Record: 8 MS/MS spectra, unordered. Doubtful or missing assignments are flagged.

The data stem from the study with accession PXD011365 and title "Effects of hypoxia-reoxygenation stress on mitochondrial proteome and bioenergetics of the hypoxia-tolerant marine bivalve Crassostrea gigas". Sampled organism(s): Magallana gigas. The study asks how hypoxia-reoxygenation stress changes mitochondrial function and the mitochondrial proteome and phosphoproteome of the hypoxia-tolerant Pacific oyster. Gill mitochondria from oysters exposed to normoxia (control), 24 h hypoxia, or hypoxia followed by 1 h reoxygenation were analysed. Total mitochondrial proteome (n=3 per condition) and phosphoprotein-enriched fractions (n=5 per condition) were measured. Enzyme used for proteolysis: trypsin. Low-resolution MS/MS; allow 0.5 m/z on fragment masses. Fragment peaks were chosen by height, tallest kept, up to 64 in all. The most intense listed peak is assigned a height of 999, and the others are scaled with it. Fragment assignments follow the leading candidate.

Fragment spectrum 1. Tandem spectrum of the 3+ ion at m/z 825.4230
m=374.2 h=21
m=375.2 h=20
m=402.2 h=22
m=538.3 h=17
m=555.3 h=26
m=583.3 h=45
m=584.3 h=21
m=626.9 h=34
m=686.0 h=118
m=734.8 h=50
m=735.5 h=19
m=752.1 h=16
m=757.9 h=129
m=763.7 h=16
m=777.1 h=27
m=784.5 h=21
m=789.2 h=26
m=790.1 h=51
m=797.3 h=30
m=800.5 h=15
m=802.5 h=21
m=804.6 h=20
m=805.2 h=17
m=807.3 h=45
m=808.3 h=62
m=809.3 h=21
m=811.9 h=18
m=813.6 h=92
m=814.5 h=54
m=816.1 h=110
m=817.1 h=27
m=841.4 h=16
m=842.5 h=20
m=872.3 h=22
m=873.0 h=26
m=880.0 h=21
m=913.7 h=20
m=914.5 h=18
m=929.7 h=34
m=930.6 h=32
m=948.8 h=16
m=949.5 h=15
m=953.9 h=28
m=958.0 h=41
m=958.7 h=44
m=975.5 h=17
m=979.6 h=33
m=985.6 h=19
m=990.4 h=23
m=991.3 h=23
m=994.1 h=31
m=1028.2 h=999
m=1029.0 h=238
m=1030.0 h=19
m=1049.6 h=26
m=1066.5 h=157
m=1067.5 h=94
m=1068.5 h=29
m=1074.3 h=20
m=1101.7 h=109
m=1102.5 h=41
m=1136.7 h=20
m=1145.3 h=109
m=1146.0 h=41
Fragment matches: none made
Proposed peptide: unassigned

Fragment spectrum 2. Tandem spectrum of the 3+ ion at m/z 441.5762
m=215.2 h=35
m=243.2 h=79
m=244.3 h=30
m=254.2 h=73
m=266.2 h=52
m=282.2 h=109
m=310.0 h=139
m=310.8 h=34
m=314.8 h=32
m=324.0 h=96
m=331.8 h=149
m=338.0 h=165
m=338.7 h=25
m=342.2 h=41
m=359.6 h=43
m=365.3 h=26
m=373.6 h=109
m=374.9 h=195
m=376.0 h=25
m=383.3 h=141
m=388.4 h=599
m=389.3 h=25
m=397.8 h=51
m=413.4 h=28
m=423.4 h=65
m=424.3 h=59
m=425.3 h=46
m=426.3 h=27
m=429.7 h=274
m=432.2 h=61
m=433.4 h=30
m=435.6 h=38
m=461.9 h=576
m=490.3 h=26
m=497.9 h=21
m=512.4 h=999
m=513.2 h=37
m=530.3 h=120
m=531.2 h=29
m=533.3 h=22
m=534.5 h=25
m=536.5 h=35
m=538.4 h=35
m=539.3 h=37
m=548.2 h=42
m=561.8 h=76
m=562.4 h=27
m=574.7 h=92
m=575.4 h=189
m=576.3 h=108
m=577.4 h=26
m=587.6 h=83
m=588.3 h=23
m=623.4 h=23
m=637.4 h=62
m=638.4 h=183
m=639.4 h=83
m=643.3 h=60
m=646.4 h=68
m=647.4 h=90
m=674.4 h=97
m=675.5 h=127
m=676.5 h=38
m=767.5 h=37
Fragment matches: none made
Proposed peptide: not identified

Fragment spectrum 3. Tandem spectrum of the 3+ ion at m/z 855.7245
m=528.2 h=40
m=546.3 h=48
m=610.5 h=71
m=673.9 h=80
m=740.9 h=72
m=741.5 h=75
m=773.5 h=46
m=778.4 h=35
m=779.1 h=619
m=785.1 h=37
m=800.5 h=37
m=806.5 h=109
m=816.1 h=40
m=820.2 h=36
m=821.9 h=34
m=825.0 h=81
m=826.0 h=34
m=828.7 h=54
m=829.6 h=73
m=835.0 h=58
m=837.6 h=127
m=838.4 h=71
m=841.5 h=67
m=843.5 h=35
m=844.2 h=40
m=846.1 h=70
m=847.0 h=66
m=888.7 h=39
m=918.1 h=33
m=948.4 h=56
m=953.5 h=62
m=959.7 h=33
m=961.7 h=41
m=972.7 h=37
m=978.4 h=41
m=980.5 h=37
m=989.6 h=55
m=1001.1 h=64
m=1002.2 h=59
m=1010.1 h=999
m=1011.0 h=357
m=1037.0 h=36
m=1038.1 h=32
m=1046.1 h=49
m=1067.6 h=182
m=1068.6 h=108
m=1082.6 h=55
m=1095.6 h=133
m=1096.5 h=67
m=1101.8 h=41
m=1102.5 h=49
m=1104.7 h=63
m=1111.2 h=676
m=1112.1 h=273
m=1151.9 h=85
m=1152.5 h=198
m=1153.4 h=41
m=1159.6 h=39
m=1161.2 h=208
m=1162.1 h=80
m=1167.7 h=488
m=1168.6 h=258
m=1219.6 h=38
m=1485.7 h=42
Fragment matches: none made
Proposed peptide: unidentified

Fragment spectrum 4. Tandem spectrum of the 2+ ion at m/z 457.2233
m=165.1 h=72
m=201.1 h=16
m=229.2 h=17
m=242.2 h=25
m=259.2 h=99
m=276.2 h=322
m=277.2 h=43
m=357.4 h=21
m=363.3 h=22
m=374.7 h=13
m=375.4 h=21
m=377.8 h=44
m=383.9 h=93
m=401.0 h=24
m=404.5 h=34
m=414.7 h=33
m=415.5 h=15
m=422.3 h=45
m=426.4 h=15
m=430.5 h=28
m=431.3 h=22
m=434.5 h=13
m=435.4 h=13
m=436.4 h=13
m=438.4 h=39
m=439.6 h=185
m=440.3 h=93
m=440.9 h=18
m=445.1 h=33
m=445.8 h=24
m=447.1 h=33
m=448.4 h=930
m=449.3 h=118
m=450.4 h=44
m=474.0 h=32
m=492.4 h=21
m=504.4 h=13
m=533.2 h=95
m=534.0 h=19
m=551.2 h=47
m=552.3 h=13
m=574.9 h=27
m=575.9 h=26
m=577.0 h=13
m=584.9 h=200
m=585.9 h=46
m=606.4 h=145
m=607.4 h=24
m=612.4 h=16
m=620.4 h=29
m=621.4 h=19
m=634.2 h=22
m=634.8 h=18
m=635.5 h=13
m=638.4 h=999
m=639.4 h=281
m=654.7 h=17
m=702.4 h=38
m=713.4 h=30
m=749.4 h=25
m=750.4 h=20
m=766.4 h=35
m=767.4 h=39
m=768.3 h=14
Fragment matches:
* 259.2 = b2-NH3
* 276.2 = b2
* 363.3 = b3
* 383.9 = y6++
* 422.3 = y3
* 448.4 = precursor-H2O++
* 492.4 = b4
* 620.4 = y5-H2O
* 638.4 = y5
* 639.4 = b5
* 766.4 = y6
* 767.4 = b6
* 768.3 = b6 M+1
Proposed peptide: FQSEFQK
Confidence in the match: 0.95
Also possible: none in contention
Modifications: none

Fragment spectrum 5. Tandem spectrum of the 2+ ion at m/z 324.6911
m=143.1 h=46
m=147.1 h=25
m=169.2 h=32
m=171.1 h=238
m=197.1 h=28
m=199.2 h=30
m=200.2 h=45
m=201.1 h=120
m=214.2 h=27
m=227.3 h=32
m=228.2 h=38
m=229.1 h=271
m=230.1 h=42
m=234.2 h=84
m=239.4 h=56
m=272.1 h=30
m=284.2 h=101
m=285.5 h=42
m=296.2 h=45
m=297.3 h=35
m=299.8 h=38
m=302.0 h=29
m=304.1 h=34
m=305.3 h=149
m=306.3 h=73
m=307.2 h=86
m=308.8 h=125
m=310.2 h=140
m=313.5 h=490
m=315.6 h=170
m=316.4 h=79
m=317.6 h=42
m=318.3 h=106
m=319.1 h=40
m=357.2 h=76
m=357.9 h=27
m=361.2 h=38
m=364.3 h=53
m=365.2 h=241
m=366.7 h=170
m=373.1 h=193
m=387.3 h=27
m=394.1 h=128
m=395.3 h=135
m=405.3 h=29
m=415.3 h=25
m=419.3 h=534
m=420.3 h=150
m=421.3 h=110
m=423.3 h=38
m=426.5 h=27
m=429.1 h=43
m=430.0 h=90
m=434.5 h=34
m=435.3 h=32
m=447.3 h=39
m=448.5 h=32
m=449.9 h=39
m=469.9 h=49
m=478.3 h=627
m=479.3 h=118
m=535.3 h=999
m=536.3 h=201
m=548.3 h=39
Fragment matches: none made
Proposed peptide: not identified

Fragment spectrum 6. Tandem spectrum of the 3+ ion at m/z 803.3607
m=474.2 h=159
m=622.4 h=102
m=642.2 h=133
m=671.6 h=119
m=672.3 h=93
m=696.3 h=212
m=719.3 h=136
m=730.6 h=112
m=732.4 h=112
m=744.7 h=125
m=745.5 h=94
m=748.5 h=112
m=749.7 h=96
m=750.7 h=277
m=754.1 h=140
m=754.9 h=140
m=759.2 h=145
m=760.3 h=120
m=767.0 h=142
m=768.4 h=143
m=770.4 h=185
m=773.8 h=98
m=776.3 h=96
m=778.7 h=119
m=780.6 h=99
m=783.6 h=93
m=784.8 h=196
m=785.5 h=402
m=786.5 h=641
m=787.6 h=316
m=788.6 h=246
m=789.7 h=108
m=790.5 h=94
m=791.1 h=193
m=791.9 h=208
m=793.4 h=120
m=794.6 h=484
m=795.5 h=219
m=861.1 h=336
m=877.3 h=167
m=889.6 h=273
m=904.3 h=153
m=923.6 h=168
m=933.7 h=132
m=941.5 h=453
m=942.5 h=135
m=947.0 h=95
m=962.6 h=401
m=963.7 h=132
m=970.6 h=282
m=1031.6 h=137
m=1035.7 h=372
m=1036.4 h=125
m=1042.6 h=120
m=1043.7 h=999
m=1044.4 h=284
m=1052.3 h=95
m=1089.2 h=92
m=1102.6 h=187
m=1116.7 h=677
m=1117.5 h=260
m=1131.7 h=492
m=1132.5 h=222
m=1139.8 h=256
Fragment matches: none made
Proposed peptide: no peptide assigned

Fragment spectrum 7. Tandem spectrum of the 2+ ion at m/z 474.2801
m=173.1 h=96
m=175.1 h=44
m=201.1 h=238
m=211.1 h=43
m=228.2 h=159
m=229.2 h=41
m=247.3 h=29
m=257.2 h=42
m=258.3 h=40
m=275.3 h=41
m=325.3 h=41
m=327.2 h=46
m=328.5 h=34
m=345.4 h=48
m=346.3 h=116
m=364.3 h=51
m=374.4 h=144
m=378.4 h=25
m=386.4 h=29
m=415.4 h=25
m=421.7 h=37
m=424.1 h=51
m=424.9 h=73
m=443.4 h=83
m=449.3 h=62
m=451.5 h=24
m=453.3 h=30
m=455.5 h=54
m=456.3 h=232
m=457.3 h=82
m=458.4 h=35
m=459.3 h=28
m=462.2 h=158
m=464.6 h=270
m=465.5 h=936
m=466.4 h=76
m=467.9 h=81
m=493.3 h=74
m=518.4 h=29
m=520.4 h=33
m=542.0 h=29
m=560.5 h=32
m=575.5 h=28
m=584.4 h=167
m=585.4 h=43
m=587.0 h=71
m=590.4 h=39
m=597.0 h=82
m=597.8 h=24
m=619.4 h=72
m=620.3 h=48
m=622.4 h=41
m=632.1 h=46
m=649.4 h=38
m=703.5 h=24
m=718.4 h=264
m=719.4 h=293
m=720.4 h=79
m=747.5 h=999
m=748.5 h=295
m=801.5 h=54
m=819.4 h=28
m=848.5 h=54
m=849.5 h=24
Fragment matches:
* 173.1 = a2
* 201.1 = b2
* 257.2 = y2-H2O
* 275.3 = y2
* 346.3 = b3-H2O
* 364.3 = b3
* 374.4 = y3
* 465.5 = precursor-H2O++
* 584.4 = y5
* 585.4 = y5 M+1
* 747.5 = y6
* 748.5 = y6 M+1
* 801.5 = b7
* 848.5 = y7
* 849.5 = y7 M+1
Proposed peptide: VTYLPVQK
Confidence in the match: 0.80
Also possible: something else 0.20

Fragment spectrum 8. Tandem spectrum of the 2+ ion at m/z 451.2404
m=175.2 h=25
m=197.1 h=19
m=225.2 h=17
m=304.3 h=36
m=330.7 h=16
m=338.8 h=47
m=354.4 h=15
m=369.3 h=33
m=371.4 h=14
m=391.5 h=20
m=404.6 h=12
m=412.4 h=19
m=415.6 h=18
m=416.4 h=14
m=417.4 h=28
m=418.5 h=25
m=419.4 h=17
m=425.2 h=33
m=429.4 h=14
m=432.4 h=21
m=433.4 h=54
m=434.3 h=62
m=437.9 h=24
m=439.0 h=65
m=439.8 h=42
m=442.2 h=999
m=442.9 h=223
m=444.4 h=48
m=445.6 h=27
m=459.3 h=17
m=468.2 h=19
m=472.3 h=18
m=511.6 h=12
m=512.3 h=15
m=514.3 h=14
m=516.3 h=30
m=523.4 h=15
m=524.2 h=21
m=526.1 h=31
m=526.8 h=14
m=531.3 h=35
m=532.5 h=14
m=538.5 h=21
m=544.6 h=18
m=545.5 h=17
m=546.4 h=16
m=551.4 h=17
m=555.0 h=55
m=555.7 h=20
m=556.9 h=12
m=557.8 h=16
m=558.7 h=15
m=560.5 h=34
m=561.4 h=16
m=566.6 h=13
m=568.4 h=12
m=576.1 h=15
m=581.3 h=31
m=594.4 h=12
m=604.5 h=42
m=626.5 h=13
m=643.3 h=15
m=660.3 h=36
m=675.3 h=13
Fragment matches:
* 175.2 = y1
* 304.3 = y2
* 417.4 = y3
* 442.2 = precursor-H2O++
* 531.3 = y4
* 532.5 = y4 M+1
* 581.3 = b5-NH3
* 660.3 = y5
Proposed peptide: QLENIER
Confidence in the match: 0.45
Also possible: QIENLER 0.15; something else 0.40
The sequence fits with Ile and with Leu.